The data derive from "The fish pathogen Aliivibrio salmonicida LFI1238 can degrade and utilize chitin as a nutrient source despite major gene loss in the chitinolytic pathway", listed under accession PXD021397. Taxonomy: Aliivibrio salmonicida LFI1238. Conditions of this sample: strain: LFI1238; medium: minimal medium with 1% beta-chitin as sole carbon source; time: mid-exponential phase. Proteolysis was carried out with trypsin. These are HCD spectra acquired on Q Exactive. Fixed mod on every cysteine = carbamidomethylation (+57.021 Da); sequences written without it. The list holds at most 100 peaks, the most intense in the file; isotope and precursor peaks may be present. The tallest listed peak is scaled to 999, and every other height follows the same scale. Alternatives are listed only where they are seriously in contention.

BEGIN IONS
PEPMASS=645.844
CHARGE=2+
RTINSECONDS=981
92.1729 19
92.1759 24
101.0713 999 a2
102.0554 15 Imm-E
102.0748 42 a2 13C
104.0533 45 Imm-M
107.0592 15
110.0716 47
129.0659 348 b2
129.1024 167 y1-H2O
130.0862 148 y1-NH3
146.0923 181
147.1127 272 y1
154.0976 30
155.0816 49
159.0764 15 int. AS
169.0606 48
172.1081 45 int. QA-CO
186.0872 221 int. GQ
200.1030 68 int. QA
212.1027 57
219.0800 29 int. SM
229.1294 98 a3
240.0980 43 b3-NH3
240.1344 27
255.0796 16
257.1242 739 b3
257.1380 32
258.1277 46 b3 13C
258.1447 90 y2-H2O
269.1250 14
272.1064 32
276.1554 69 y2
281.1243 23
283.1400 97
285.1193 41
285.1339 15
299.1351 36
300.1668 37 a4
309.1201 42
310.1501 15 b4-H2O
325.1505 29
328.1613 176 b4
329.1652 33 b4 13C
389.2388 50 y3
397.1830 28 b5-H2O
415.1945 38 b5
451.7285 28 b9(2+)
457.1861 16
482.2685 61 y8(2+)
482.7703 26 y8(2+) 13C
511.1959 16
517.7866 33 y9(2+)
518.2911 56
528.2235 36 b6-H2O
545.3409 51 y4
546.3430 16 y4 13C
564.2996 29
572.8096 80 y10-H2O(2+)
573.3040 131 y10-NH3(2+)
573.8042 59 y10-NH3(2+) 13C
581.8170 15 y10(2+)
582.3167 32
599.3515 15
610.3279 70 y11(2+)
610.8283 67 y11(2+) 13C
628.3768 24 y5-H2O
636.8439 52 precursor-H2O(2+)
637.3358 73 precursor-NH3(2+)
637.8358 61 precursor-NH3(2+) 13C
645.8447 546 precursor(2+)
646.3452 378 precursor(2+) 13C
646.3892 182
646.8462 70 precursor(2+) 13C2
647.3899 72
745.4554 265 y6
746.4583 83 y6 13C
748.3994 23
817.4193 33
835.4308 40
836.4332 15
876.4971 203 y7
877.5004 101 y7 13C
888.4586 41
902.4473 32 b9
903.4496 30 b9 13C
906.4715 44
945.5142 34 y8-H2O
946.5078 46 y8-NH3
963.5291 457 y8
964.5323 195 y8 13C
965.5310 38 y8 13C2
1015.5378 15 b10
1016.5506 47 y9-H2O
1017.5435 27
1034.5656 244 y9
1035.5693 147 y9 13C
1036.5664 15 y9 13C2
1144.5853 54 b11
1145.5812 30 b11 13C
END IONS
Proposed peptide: AGQASMVTRLEK - 99%
Mods: none | Calculated monoisotopic mass: 1289.6762 Da | Share of listed intensity explained: 84% | Bonds covered: 10 of 11 | Protein match: Fructose-bisphosphate aldolase (fbaA, B6EMW3) | Species: Aliivibrio salmonicida | Stretches of unproven order: V7-T8